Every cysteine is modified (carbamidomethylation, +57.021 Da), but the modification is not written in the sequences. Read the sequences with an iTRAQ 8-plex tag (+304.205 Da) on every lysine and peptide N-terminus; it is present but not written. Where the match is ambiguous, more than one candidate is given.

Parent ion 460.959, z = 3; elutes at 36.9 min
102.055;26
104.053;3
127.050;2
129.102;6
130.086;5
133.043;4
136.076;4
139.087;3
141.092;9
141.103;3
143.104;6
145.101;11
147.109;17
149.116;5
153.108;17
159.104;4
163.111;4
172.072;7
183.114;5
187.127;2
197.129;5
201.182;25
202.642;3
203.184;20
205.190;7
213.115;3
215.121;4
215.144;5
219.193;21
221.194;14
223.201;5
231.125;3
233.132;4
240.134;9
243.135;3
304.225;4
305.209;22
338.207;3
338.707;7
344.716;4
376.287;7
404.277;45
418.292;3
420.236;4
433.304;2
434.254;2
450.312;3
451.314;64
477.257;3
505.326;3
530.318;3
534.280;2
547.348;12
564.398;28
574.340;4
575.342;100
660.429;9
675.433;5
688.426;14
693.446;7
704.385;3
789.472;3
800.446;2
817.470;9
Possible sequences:
* VGNIEIK (secure, 99%)
Mods: only the fixed ones; Calculated monoisotopic mass: 1379.8598 Da; Share of listed intensity explained: 57%; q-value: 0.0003; Residues the ladder does not order: G2-N3
Assignments: 102.055 -> imm(E); 172.072 -> int. GN; 243.135 -> int. IE; 305.209 -> whole tag; 338.707 -> y3-NH3++; 376.287 -> a1; 404.277 -> b1; 433.304 -> a2; 451.314 -> y1; 547.348 -> a3; 564.398 -> y2; 575.342 -> b3; 660.429 -> a4; 675.433 -> y3-H2O; 688.426 -> b4; 693.446 -> y3; 789.472 -> a5; 800.446 -> b5-NH3; 817.470 -> b5

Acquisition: The sample was obtained from Capra hircus. Sample conditions: strain: Anhui white goat; material: ovary; itraq mix: prepubertal and pubertal ovaries. Proteolysis was carried out with trypsin. Mass spectrometer: Q Exactive HF.